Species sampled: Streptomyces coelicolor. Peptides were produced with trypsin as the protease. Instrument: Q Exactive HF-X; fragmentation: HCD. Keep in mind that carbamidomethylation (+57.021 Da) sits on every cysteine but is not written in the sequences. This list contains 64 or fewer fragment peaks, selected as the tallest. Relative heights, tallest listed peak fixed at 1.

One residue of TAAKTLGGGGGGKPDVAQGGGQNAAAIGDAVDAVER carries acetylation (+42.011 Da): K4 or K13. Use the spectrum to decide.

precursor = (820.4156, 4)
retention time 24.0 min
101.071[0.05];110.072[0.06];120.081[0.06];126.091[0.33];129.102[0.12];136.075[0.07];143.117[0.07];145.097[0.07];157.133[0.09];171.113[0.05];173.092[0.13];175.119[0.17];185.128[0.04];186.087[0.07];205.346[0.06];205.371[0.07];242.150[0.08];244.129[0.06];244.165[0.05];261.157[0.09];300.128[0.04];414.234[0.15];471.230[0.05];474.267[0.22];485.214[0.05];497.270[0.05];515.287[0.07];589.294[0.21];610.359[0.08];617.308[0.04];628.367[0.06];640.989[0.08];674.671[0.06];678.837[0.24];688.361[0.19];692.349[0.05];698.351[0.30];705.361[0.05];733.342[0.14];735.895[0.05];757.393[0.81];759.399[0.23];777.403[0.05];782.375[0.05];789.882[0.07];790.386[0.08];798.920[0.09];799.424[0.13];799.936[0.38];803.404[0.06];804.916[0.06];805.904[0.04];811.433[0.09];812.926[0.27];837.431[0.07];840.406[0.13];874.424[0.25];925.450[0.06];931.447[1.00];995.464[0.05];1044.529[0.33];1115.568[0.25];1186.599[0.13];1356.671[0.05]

It is K4, and not K13, that fits b4 at 414.234, b5 at 515.287 and b9 at 799.424. Site: K4. Peptide: TAAK(+42.01)TLGGGGGGKPDVAQGGGQNAAAIGDAVDAVER.

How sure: very strong, 99%
Peak identities:
175.119,y1
474.267,y4
589.294,y5
688.361,y6
759.399,y7
874.424,y8
931.447,y9
1044.529,y10
1115.568,y11
1186.599,y12
173.092,b2
244.129,b3
414.234,b4
515.287,b5
628.367,b6
799.424,b9
804.916,b18^2
674.671,b23^3
698.351,b24^3
497.270,b5-H2O
610.359,b6-H2O
145.097,a2
157.133,int(AI-CO)
171.113,int(LG)
185.128,int(AI)
186.087,int(QG)
242.150,int(AK(+42.01))
300.128,int(GQN)
101.071,immonium Q
126.091,immonium K(ac)-NH3
143.117,immonium K(ac)